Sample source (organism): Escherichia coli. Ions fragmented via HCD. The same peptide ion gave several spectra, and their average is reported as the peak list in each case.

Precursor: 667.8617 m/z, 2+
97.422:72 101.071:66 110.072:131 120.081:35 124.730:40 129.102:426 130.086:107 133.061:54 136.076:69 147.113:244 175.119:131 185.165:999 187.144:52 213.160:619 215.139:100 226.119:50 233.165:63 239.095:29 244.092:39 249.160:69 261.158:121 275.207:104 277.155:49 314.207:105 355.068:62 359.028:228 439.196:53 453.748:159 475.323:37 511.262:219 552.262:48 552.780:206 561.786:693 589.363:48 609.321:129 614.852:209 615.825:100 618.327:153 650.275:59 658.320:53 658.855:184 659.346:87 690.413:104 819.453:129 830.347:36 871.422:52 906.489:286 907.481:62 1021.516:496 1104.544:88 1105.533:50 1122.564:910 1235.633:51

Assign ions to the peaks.
y1 +K = 147.11, y2 +K = 275.21, y4 +SI = 475.32, y5 +N = 589.36, y6 +T = 690.41, y7 +E = 819.45, y8 +S = 906.49, y8(2+) = 453.75, y9 +N(deam) = 1021.52, y9(2+) = 511.26, y10 +T = 1122.56, y10(2+) = 561.79, y11(2+) +L = 618.33, b2 +VL = 213.16, b3 +T = 314.21, y1-H2O = 129.10, y1-NH3 = 130.09, y10-H2O = 1104.54, y10-NH3 = 1105.53, y10-H2O(2+) = 552.78, y11-H2O(2+) = 609.32, a2 = 185.17, prec-H2O(2+) = 658.86, prec-NH3(2+) = 659.35, internal LT-CO = 187.14, internal LT = 215.14, y8+i = 907.48

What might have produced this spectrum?
VLTN(deam)SETNSIKK
Confidence in the match: 99%

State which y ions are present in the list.
y1, y2, y4, y5, y6, y7, y8, y9, y10 and y11.

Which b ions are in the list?
b2 and b3.

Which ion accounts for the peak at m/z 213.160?
m/z 213.160 = b2; the first 2 residues (VL), charge 1+.